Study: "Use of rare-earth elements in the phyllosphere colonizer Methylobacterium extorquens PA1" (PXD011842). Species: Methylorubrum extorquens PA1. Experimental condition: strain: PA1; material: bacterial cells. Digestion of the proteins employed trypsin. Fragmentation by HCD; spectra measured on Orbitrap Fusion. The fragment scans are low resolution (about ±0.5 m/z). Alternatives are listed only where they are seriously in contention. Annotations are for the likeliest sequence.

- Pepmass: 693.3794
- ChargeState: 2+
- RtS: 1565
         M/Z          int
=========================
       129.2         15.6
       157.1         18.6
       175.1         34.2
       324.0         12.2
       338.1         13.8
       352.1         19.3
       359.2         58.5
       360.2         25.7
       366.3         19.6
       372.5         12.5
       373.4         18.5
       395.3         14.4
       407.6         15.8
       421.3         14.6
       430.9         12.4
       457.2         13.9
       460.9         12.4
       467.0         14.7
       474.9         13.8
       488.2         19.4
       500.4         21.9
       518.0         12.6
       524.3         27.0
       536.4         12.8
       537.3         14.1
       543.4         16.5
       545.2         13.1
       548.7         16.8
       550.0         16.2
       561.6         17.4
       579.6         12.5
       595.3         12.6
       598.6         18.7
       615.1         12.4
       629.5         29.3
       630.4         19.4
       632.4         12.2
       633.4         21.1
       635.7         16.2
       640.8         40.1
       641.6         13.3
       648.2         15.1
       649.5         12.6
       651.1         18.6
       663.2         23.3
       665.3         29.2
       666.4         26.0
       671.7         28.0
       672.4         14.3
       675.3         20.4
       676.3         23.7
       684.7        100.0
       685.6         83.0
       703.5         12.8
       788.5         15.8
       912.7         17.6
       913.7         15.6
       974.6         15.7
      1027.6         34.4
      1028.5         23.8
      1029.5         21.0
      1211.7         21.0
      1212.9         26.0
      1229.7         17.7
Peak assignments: 175.1 y1 +R, 359.2 y3 +AL, 788.5 y7, 1229.7 y12, 1027.6 b10, 1211.7 b12 +AL, 157.1 y1-H2O, 129.2 a1, 684.7 precursor-H2O++, 1028.5 b10 isotope
Rank 1: RTVAAVQGEDALR (strong, 95%)
PTMs: none
Molecular formula: C57H100N20O20
Theoretical neutral mass: 1384.7423 Da
Error: +1.4 ppm
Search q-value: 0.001
From protein: NADH-quinone oxidoreductase subunit C (nuoC, A9W1N1)
Taxon: Methylorubrum extorquens
Measured neutral mass: 1384.744 Da
Stretches of unproven order: T2-V6, Q7-D10, A11-L12